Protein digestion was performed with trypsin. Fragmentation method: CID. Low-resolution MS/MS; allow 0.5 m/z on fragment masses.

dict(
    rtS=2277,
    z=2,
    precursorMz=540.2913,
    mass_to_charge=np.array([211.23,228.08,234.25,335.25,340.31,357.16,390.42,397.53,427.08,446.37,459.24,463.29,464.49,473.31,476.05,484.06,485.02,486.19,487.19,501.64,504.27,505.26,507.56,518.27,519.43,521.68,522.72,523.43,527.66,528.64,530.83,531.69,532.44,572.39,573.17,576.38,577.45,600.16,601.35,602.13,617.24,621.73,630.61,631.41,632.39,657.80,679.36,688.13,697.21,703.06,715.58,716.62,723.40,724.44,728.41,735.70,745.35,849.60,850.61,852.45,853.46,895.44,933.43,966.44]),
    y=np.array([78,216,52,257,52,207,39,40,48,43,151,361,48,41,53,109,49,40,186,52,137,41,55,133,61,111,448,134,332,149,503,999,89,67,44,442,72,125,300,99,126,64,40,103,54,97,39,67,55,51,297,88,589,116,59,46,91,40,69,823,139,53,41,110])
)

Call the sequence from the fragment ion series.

Precursor m/z = 540.2913, charge = 2+, neutral mass = 1078.568 Da.

y ions read from the C-terminal end; the starting point is water plus a proton (19.018):
y2 234.25: +215.23 = a gap that fits K/Q + S, or N + T (order open)
y3 335.25: +101.00 = T
y4 463.29: +128.04 = K/Q
y5 576.38: +113.09 = L/I
y6 723.40: +147.02 = F
y7 852.45: +129.05 = E
y8 966.44: +113.99 = N
How far from the last y ion to MH+? 113.14 = L/I

Reading the b ions from the N-terminus, with a proton (1.007) as the start:
b2 228.08: +227.07 = a gap that fits A + R, or K/Q + V, or L/I + N (order open)
b3 357.16: +129.08 = E
b4 504.27: +147.11 = F
b5 617.24: +112.97 = L/I
b6 745.35: +128.11 = K/Q
b8 933.43: +188.08 = a gap that fits G + M, or S + T (order open)
Gap between the last b ion and the whole peptide (MH+, less water): 128.13 = K/Q

Joining the ladders at b 933.43 and y 234.25: 87.10 = S

matched_peptide = LNEFLQTSK; calculated_mass = 1078.566 Da. The mass differences alone cannot distinguish L from I or K from Q.

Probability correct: 99%
Fragment ions:
234.25,y2 +SK
335.25,y3 +T
463.29,y4 +Q
576.38,y5 +L
723.40,y6 +F
852.45,y7 +E
966.44,y8 +N
484.06,y8 2+
228.08,b2 +LN
357.16,b3 +E
504.27,b4 +F
617.24,b5 +L
745.35,b6 +Q
933.43,b8 +TS
211.23,b2-NH3
487.19,b4-NH3
728.41,b6-NH3
531.69,p-H2O 2+
505.26,b4 iso1
577.45,y5 iso1
724.44,y6 iso1
853.46,y7 iso1